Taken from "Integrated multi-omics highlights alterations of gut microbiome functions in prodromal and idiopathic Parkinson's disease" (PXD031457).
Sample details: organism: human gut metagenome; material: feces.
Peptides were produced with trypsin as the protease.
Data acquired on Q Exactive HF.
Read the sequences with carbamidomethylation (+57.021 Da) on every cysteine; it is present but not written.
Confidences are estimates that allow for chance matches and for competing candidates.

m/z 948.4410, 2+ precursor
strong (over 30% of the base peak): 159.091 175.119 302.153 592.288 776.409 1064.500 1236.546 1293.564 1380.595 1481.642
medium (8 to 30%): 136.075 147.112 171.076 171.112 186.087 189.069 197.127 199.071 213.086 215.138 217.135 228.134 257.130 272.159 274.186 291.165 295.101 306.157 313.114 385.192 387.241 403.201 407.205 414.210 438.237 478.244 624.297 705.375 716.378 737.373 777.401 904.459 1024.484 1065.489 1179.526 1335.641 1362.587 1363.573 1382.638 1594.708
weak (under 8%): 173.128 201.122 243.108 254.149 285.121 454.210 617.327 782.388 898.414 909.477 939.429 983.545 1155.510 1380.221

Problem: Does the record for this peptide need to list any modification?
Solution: Nope.

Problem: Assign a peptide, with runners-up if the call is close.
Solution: IGMLTSGGDCQALNATMR - 99%

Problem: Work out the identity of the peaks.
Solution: {"171.112": "b2", "175.119": "y1", "186.087": "internal NA", "189.069": "internal GM", "197.127": "internal LT-H2O", "215.138": "internal LT", "228.134": "internal LN", "302.153": "b3", "306.157": "y2", "403.201": "internal GMLT", "407.205": "y3", "478.244": "y4", "592.288": "y5", "705.375": "y6", "776.409": "y7", "904.459": "y8", "939.429": "parent-H2O^2+", "1064.500": "y9", "1179.526": "y10", "1236.546": "y11", "1293.564": "y12", "1362.587": "y13-H2O", "1363.573": "y13-NH3", "1380.595": "y13", "1481.642": "y14", "1594.708": "y15"}

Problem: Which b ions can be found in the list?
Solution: b2 and b3.

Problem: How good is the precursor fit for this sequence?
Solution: With a calculated m/z of 948.4422, the error comes to -1.3 ppm.

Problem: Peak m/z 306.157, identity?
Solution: The ion y2 accounts for m/z 306.157: the last 2 residues (MR), charge 1+.